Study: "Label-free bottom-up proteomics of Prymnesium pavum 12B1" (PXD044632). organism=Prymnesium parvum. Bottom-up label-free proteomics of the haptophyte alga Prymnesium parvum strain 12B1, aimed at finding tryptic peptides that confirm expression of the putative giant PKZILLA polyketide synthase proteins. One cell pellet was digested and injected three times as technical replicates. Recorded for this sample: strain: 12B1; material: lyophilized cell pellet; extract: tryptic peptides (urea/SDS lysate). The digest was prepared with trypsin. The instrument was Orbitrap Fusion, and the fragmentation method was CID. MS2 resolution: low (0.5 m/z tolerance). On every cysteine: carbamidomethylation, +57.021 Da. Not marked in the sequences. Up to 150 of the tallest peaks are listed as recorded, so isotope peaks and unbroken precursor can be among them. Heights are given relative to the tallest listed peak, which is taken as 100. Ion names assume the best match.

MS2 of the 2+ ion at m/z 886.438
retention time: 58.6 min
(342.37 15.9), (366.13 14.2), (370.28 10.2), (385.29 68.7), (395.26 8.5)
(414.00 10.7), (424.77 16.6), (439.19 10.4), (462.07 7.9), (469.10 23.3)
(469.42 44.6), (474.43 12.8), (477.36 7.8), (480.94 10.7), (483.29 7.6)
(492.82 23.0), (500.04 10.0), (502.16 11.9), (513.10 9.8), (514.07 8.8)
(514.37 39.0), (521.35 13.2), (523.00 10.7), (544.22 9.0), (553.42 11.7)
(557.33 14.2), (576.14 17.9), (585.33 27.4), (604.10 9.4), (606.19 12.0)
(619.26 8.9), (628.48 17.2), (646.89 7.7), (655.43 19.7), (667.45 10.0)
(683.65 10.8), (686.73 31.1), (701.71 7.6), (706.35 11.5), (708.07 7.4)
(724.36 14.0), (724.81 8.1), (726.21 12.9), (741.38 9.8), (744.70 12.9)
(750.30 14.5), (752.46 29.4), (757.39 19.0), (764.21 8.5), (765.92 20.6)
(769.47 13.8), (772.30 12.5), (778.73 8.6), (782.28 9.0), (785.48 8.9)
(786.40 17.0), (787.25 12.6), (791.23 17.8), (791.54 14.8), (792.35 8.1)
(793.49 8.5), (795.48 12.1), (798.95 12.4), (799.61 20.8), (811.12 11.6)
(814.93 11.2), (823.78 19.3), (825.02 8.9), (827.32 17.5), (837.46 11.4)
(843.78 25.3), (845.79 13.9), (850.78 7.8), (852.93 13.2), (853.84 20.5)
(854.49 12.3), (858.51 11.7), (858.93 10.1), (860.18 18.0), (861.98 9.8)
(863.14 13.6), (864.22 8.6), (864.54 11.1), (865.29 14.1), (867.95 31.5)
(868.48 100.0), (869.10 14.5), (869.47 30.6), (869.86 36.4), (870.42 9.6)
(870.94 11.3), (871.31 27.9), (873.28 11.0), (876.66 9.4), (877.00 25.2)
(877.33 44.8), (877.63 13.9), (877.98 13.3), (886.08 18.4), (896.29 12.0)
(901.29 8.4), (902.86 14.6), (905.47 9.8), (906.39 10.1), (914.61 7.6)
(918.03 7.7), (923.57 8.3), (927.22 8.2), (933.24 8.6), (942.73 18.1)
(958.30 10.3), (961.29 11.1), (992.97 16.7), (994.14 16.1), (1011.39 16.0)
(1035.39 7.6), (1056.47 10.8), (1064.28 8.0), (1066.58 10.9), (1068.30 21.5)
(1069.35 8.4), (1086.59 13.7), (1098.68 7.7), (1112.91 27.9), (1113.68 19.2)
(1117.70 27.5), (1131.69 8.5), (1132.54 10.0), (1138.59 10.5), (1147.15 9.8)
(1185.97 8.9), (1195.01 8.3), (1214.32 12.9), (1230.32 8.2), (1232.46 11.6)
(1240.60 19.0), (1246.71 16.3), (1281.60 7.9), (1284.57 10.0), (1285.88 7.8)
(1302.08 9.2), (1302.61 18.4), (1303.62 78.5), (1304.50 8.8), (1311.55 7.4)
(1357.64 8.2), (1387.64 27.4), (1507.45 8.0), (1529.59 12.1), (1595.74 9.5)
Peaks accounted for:
y3 +PIR	385.29
y4 +E	514.37
y5 +A	585.33
y6 +T	686.73
y7 +A	757.39
y11	1117.70
y12 +E	1246.71
y13 +G	1303.62
b4	370.28
b5 +V	469.42
b7 +GE	655.43
b9 +GS	799.61
b12 +SEA	1086.59
b15 +TAE	1387.64
b14-H2O	1240.60
a4	342.37
b10-H2O or y8-H2O	868.48
parent-H2O 2+	877.33
y13 iso1	1304.50
Peptide: AGQLVGEGSSEATAEPIR
Probability correct: 0.99
Next best: n/a
Modifications: none | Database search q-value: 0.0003 | Protein match: peptidylprolyl isomerase (AB1Y20_003220, A0AB34JDF8) | Species: Prymnesium parvum | Measured neutral mass: 1770.861 Da